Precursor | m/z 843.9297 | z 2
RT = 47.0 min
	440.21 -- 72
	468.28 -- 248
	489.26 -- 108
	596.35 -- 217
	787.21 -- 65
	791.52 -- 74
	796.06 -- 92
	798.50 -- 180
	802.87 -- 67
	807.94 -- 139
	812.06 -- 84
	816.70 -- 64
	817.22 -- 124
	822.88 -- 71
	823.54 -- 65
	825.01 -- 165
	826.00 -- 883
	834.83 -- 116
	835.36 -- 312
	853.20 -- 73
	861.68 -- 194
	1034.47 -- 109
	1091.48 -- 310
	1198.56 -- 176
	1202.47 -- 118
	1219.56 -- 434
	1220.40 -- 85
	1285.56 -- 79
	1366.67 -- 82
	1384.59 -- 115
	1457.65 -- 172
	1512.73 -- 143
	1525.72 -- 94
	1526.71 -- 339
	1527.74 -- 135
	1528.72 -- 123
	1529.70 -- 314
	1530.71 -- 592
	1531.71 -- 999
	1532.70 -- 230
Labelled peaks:
a1 440.21
b1 468.28
y4 489.26
b2 596.35
precursor-H2O++ 835.36
y9 1034.47
y10 1091.48
b8 1198.56
y11-NH3 1202.47
y11 1219.56
y11 13C 1220.40
b9 1285.56
b10-H2O 1366.67
b10 1384.59
b11 1512.73
Interpretation: (tmtpro)-YQGGQSC(cam)ISVQR (confident)
Chemical formula: C64[13C]7H116N20[15N]2O23S
Share of listed intensity explained: 32%
Neutral mass: 1685.845 Da

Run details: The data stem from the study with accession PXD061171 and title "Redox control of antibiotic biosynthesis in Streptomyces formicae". The specimen is from Streptomyces formicae. The study examines how the formicamycin biosynthetic gene cluster in Streptomyces formicae is regulated by its pathway-specific regulators, including the redox-sensitive MarR-family repressor ForJ. Whole-cell proteomics compared wild type with a forJ deletion mutant grown on solid medium, using TMT16plex multiplexing with high-pH reversed-phase fractionation. Recorded for this sample: material: whole-cell biomass; medium: SFM agar; time: 5 days growth. Peptides were produced with trypsin as the protease. Instrument: Orbitrap Eclipse; fragmentation: CID. Fragments were measured at unit resolution, so match them within 0.5 m/z.